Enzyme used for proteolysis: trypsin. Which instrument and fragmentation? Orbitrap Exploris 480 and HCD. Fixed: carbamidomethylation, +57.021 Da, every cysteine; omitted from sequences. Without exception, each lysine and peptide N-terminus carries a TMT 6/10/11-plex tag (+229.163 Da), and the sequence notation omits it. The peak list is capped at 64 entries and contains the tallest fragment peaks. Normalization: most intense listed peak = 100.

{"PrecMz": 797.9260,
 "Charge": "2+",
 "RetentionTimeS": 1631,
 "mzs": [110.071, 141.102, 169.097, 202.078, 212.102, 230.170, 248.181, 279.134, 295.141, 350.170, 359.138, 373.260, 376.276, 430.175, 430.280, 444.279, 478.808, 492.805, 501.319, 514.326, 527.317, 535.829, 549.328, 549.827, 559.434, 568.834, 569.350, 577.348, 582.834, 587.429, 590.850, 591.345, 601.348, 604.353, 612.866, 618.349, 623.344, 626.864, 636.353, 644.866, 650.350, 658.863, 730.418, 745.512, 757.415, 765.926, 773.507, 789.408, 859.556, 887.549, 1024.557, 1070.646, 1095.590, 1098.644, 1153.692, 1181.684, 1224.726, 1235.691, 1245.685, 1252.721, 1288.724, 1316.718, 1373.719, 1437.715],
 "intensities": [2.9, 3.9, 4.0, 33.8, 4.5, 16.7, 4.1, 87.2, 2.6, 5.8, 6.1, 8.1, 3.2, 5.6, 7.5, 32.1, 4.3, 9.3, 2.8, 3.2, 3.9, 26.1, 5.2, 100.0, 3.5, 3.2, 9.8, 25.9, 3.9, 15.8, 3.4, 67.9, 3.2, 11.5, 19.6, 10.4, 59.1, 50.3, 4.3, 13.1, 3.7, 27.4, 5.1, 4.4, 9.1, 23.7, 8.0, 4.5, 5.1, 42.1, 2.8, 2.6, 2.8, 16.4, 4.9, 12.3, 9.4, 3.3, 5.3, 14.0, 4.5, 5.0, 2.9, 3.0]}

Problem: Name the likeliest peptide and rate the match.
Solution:
#1 KWNPNM[Oxidation]APY 99%

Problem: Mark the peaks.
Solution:
| m/z | ion |
|---|---|
| 279.134 | y2 |
| 350.170 | y3 |
| 587.429 | b1 |
| 773.507 | b2 |
| 887.549 | b3 |
| 492.805 | b4++ |
| 1098.644 | b5 |
| 549.827 | b5++ |
| 1245.685 | b6 |
| 623.344 | b6++ |
| 1316.718 | b7 |
| 658.863 | b7++ |
| 1181.684 | b6-CH4SO |
| 1252.721 | b7-CH4SO |
| 650.350 | b7-NH3++ |
| 559.434 | a1 |
| 745.512 | a2 |
| 859.556 | a3 |
| 1070.646 | a5 |
| 1288.724 | a7 |
| 765.926 | prec-CH4SO++ |
| 789.408 | prec-NH3++ |
| 141.102 | int(AP-CO) |
| 169.097 | int(AP) |
| 212.102 | int(NP) |
| 359.138 | int(PNM[Oxidation]) |
| 430.175 | int(PNM[Oxidation]A) |
| 230.170 | whole tag |

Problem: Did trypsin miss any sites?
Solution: Missed cleavage count: 1; located after K1.